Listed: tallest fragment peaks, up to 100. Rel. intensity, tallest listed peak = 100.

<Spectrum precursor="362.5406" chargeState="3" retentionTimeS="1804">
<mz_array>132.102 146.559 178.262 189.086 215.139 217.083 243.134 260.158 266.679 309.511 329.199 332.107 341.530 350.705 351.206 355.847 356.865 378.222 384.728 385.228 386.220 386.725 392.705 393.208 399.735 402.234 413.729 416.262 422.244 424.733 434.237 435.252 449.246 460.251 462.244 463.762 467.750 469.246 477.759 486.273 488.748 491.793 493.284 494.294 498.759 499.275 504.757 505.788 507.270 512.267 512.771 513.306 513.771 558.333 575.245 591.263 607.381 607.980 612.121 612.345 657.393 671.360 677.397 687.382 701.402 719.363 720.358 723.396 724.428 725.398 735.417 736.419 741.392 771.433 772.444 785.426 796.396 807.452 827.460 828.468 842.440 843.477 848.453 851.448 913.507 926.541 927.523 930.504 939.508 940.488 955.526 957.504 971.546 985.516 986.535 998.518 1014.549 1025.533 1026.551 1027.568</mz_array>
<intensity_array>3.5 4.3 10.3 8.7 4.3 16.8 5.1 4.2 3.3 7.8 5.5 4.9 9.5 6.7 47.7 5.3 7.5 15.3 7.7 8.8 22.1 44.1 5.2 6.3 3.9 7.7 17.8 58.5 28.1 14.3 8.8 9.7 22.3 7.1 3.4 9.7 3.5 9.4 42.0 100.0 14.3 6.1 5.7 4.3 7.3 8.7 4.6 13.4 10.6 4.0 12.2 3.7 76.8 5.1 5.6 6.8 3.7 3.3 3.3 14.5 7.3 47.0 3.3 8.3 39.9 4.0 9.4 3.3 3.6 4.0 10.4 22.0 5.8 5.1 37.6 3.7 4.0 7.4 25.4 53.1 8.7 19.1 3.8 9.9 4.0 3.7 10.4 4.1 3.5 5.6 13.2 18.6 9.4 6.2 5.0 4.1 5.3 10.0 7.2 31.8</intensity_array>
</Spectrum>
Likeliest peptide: LERERAAQL
ID confidence: 0.99
Precursor mass error: +1.0 ppm
Intensity explained: 50%
Bond coverage: 7 of 8
Protein match: Wings apart-like protein homolog (WAPL, Q7Z5K2)
Position in protein: 1041-1049
Species: Homo sapiens
Neutral mass: 1084.600 Da
Residues the ladder does not order: L1-E2
Marked peaks: 132.102 -> y1, 260.158 -> y2, 402.234 -> y4, 558.333 -> y5, 687.382 -> y6, 843.477 -> y7, 422.244 -> y7(2+), 386.220 -> z4, 671.360 -> z6, 827.460 -> z7, 243.134 -> b2, 413.729 -> b7(2+), 477.759 -> b8(2+), 416.262 -> c3, 701.402 -> c5, 351.206 -> c5(2+), 772.444 -> c6, 386.725 -> c6(2+), 971.546 -> c8, 486.273 -> c8(2+), 828.468 -> z7+H, 469.246 -> b8-NH3(2+), 771.433 -> c6-H, 215.139 -> a2, 356.865 -> parent-NH3(3+)

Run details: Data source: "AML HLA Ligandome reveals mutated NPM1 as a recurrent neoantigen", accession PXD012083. Derived from Homo sapiens. Digestion: none; peptides measured without protease treatment. The technique used to fragment the peptides was EThcD.